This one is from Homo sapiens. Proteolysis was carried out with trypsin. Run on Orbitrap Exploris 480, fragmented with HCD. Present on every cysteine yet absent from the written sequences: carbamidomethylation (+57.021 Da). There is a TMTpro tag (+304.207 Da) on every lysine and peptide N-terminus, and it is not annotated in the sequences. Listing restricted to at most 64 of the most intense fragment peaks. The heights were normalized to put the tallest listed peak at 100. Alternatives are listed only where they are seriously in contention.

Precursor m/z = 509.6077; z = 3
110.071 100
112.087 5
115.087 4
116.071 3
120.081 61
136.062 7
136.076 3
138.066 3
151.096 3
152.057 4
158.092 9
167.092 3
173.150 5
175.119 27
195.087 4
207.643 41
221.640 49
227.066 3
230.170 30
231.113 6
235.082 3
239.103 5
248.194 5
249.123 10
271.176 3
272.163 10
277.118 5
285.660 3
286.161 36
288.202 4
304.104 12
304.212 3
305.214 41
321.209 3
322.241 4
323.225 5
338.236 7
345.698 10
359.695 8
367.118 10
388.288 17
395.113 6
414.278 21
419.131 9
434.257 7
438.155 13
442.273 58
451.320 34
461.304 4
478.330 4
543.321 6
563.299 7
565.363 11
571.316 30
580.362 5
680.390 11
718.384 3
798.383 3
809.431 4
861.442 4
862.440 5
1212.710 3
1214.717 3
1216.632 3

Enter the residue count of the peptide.
Number of residues: 7.

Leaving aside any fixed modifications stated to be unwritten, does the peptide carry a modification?
No, nothing to report.

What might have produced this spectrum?
HEFEDNK
Assignment confidence: secure
Alternatives: none close

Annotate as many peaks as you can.
  110.071 Imm-H
  120.081 Imm-F
  221.640 b1²⁺
  249.123 int. EF-CO
  277.118 int. EF
  286.161 b2²⁺
  305.214 cleaved tag
  359.695 b3²⁺
  414.278 a1
  442.273 b1
  451.320 y1
  543.321 a2
  565.363 y2
  571.316 b2
  680.390 y3
  718.384 b3
  809.431 y4

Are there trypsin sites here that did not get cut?
Missed sites: 0.

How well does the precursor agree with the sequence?
The m/z calculates to 509.6080, so the error is -0.6 ppm.

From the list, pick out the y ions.
y1, y2, y3 and y4.

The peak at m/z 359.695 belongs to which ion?
Identity of m/z 359.695: b3²⁺ - the first 3 residues (HEF), charge 2+.